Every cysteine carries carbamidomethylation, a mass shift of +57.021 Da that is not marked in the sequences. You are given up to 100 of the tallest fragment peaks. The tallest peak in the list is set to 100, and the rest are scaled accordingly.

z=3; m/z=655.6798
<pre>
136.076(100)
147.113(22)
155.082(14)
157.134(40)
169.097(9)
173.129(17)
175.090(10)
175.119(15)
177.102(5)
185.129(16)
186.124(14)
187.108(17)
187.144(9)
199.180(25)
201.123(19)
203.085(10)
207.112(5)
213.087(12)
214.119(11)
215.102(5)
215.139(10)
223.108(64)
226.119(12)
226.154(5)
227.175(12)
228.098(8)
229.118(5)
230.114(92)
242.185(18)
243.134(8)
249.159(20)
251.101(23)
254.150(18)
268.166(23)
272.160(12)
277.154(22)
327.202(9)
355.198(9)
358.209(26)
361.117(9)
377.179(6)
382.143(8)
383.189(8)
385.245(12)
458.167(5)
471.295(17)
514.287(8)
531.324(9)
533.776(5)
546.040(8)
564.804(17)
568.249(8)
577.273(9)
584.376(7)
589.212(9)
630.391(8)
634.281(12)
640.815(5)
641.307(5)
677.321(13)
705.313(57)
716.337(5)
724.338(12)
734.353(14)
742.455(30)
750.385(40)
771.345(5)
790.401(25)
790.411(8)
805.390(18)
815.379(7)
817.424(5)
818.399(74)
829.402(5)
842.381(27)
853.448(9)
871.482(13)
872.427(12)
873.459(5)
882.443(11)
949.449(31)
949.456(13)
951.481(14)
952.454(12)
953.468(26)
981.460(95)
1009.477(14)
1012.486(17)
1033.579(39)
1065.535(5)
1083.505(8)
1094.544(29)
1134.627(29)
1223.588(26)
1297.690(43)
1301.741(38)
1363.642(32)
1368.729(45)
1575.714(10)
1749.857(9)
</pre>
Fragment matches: 230.114 is y2 +PN, 358.209 is y3 +K, 471.295 is y4 +L, 584.376 is y5 +L, 742.455 is y7 +GT, 871.482 is y8 +E, 185.129 is b2 +AL, 568.249 is b5 +MDH, 705.313 is b6 +H, 818.399 is b7 +I, 981.460 is b8 +Y, 1094.544 is b9 +L, 1223.588 is b10 +E, 640.815 is b11^2 +G, 213.087 is y2-17, 882.443 is y15-17^2, 1363.642 is b12-18, 157.134 is a2, 677.321 is a6, 790.401 is a7, 953.468 is a8, 254.150 is int(GTL-18), 272.160 is int(GTL), 385.245 is int(GTLL), 136.076 is Imm-Y
Potential peptides:
#1 ALMDHHIYLEGTLLKPN: near certain
Monoisotopic mass: 1964.0190 Da
Bonds covered: 12 of 16
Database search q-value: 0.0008
From protein: Fructose-bisphosphate aldolase (NEMVEDRAFT_v1g244812, A7SF13)
Residues: 214-230
Species: Nematostella vectensis
Precursor neutral mass: 1964.018 Da

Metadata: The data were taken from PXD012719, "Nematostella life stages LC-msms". Biological source: Nematostella vectensis. The enzyme used for digestion was trypsin. Spectra from Q Exactive. Fragment peaks have been charge-reduced to 1+ wherever their charge could be determined.